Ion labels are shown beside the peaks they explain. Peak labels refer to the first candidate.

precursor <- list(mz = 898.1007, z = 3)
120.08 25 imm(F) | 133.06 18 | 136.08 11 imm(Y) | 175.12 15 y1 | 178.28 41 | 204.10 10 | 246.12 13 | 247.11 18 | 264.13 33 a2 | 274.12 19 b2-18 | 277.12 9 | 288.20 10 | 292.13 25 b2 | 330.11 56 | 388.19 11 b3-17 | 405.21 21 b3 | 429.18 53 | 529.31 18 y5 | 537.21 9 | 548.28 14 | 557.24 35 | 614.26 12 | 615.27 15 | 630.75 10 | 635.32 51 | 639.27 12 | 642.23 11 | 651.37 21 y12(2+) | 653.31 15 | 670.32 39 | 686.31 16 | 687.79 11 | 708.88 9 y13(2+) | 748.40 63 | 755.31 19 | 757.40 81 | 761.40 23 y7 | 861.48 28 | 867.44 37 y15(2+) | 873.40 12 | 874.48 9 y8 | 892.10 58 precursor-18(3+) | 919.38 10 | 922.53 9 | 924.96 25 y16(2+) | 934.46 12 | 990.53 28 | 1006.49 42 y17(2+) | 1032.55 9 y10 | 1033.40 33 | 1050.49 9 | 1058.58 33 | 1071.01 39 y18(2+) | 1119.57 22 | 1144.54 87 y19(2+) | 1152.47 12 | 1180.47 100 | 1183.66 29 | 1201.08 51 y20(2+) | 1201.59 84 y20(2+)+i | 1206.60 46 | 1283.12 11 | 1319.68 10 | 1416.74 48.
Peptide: QYIFEYDMWDRLSAITMPSVAR
P(correct): 0.99
Elemental formula: C122H182N30O35S2
Calculated mass: 2691.2825 Da
Error: -0.8 ppm
Share of listed intensity explained: 38%
Bond coverage: 13 of 21
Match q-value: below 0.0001
Neutral mass: 2691.280 Da

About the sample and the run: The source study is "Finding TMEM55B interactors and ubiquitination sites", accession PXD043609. Organism: Homo sapiens. The sample: strain: U2OS; material: cells; genotype: overexpression of TMEM55B-GFP; extract: GFP immunoprecipitation, gel bands. Digestion was done with trypsin. The instrument was Orbitrap Fusion Lumos, and the fragmentation method was HCD.